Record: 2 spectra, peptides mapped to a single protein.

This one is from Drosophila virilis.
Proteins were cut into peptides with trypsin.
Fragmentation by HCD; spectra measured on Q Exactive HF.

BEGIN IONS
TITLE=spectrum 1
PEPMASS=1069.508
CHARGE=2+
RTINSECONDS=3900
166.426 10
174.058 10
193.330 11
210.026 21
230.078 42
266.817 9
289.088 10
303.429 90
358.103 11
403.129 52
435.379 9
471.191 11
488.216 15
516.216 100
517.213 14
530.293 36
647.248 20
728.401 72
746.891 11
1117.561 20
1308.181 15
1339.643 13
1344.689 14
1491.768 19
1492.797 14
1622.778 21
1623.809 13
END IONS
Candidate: [Acetyl]-MDNIMFNIC[Carbamidomethyl]TKPTPNTAK - 0.99
Assignments: 174.058 (b1), 230.078 (int. DN), 289.088 (b2), 403.129 (b3), 488.216 (a4), 516.216 (b4), 530.293 (y5), 647.248 (b5), 728.401 (y7), 1117.561 (y10), 1344.689 (y12), 1491.768 (y13), 1622.778 (y14)

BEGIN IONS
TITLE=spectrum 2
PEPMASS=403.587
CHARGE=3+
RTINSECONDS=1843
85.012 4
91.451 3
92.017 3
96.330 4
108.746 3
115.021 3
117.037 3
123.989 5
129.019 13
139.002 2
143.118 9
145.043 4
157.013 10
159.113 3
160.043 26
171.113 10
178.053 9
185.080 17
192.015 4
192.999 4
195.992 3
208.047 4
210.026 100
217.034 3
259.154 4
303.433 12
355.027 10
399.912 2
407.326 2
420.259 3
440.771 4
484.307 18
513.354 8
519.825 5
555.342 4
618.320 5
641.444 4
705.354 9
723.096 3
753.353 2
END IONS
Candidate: VAAPTQKPLRK - 0.99
Assignments: 143.118 (a2), 171.113 (b2), 484.307 (y8++), 513.354 (y4), 519.825 (y9++), 555.342 (y10++), 641.444 (y5)

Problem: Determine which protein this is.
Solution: ATP-dependent RNA helicase (Dvir\GJ19298, B4M1G4).

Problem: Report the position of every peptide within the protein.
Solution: MDNIMFNICTKPTPNTAK (1-18), VAAPTQKPLRK (20-30).

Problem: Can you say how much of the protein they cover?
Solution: Out of 914 residues, 29; that is 3%.